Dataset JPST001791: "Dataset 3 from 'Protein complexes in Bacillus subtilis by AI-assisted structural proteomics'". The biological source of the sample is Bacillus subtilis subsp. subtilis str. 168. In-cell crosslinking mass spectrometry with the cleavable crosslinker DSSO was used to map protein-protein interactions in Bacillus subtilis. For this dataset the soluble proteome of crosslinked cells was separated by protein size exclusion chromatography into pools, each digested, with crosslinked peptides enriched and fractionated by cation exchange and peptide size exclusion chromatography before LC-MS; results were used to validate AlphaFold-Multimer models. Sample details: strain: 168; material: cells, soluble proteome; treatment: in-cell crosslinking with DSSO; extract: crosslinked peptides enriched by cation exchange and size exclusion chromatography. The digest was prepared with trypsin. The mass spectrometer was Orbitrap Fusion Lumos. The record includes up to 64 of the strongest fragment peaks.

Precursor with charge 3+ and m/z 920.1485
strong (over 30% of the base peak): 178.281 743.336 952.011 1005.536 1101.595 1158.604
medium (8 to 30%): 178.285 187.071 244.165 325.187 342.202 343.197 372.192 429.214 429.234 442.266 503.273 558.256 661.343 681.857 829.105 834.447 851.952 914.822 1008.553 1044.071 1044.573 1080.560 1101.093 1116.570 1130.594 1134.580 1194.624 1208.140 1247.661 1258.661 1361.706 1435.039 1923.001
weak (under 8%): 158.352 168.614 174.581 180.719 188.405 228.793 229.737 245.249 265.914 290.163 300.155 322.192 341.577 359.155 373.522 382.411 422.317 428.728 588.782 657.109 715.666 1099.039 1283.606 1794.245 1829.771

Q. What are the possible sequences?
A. [-17.0265]-QFIGENALSIDLINIEPLDDLHAPK
Estimated confidence: confident

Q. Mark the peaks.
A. y2 (244.17); int. IGE (300.16); int. IDL (342.20); b3 (372.19); b4 (429.21); int. LSID (429.23); y9++ (503.27); b5 (558.26); b7 (743.34); y15++ (851.95); y17++ (952.01); y9 (1005.54); y18++ (1008.55); y19++ (1044.07); y19++ iso1 (1044.57); y20++ (1101.09); y20++ iso1 (1101.60); y10-H2O (1116.57); y10 (1134.58); y11 (1247.66); y12 (1361.71)

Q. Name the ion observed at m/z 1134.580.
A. m/z 1134.580 corresponds to y10, i.e. the last 10 residues (EPLDDLHAPK), charge 1+.

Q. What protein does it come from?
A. Arginine decarboxylase (speA, P21885), residues 40 to 64.

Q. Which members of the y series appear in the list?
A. y2, y9, y10, y11, y12, y15, y17, y18, y19 and y20.

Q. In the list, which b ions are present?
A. b3, b4, b5 and b7.